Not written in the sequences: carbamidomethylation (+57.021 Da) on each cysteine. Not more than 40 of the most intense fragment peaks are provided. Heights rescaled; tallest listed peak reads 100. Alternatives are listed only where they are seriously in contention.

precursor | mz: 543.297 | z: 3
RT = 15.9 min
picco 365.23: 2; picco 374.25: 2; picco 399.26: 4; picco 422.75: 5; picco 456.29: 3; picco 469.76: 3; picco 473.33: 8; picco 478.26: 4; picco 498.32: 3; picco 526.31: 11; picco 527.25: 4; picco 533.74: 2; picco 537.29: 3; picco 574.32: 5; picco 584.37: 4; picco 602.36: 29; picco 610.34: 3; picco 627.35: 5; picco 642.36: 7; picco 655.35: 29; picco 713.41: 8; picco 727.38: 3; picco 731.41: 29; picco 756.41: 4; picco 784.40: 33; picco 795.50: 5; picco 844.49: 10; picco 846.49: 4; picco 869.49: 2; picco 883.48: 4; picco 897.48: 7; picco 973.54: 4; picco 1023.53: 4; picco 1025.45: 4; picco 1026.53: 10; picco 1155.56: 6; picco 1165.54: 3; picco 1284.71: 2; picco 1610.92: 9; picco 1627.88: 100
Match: RQLQEELEEVKAR - 99%
Formula: C68H118N22O24
Monoisotopic mass: 1626.8689 Da
Intensity explained: 81%
Protein match: Apolipoprotein A-V (APOA5, Q6Q788)
Species: Homo sapiens
Precursor neutral mass: 1626.869 Da
Residues the ladder does not order: R1-Q4, K11-A12
Peaks accounted for: 374.25 (y3), 473.33 (y4), 602.36 (y5), 731.41 (y6), 844.49 (y7), 422.75 (y7++), 973.54 (y8), 526.31 (b4), 655.35 (b5), 784.40 (b6), 897.48 (b7), 1026.53 (b8), 1155.56 (b9), 727.38 (b12++), 456.29 (y4-NH3), 713.41 (y6-H2O), 478.26 (y8-H2O++), 627.35 (a5), 756.41 (a6), 537.29 (precursor-H2O+++), 1627.88 (precursor)

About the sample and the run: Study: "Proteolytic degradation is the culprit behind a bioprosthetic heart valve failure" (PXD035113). Biological source: Homo sapiens. Leaflet tissue homogenised in T-PER with protease inhibitors, acetone precipitation, urea, DTT/iodoacetamide, trypsin digestion, C18 ZipTip desalting; nanoUHPLC C18 (Bruker Fifteen column), timsTOF Pro DDA-PASEF, positive mode. Proteolysis: trypsin.